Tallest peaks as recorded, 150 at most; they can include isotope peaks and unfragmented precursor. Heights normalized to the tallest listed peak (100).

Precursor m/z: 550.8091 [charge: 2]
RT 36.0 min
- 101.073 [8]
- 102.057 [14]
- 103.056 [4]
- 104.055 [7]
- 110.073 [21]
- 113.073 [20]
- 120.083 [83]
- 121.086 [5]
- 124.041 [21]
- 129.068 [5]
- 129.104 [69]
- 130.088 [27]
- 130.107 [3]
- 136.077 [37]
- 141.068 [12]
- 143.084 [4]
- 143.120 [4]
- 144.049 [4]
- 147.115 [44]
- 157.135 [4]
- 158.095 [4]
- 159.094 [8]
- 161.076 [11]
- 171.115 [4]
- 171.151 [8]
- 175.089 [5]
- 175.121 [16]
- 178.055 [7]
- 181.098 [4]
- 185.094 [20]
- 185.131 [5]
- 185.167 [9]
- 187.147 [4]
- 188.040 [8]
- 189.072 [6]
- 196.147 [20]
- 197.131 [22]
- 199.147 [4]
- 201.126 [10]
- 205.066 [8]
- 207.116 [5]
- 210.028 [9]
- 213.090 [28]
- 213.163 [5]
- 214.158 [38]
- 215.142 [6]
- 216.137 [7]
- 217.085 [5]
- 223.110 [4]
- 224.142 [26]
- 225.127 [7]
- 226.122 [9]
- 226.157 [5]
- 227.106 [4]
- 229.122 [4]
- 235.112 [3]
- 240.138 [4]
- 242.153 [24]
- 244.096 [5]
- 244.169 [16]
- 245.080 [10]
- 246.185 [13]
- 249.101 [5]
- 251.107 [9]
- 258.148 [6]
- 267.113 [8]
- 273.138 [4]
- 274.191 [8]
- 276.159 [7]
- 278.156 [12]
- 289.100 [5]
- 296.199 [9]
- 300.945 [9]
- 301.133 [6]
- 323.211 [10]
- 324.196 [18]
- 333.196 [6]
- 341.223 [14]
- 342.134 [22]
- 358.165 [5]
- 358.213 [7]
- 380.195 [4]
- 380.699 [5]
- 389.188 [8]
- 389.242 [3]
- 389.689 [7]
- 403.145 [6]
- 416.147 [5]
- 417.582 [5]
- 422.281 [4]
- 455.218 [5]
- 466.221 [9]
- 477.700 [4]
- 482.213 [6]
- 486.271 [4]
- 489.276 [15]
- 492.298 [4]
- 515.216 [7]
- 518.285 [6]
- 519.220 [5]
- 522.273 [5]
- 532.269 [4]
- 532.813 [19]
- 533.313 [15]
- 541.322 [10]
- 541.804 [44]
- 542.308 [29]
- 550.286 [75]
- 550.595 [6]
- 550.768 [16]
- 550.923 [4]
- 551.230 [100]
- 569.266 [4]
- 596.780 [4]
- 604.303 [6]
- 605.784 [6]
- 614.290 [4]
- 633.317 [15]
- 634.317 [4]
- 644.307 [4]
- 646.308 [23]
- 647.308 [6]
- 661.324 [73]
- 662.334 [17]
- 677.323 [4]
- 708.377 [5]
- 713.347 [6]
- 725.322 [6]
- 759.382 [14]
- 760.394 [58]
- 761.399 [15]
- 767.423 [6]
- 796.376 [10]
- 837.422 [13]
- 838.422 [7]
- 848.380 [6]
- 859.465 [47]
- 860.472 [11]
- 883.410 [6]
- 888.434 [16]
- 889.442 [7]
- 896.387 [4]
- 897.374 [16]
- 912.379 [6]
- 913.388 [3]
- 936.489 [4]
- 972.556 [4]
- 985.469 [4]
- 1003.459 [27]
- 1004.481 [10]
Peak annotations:
ion	m/z
y1 +K	147.115
y2 +V	246.185
y4 +NE	489.276
y5 +D	604.303
y6 +G	661.324
y7 +V	760.394
y7 2+	380.699
y8 +V	859.465
y9 +L	972.556
b2 +QL	242.153
b3 +V	341.223
y1-H2O	129.104
y1-NH3	130.088
b2-H2O	224.142
b2-NH3	225.127
b3-H2O	323.211
b3-NH3	324.196
b4-H2O	422.281
b7-H2O	708.377
b8-H2O	837.422
b9-H2O	936.489
a1	101.073
a2	214.158
prec-H2O 2+	541.804
int(GDNE)	416.147
Imm-E	102.057
y1-H2O isotope	130.107
prec-H2O 2+ isotope	542.308
y7 isotope	761.399
b8-H2O isotope	838.422
y8 isotope	860.472
Ranking:
- QLVVGDNEVK (confidence 99%)
Formula: C47H81N13O17
Monoisotopic mass: 1099.5873 Da
Source protein: Threonine--tRNA ligase (thrS, A0A2R7ZZW9)
Protein positions: 601-610
Taxon: Carnobacterium divergens
Precursor neutral mass: 1099.604 Da
Peptide ends: one end was not made by the enzyme
Order not shown by the fragments: N7-E8

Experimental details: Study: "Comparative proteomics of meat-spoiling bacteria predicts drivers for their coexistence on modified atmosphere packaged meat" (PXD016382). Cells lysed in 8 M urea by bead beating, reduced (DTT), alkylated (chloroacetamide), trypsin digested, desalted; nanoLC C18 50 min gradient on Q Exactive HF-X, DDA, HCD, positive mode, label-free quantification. The sample: material: bacterial cells; medium: meat simulation medium; time: exponential growth phase. Enzyme used for proteolysis: trypsin. The instrument in this experiment was Q Exactive HF-X; ions were fragmented by HCD.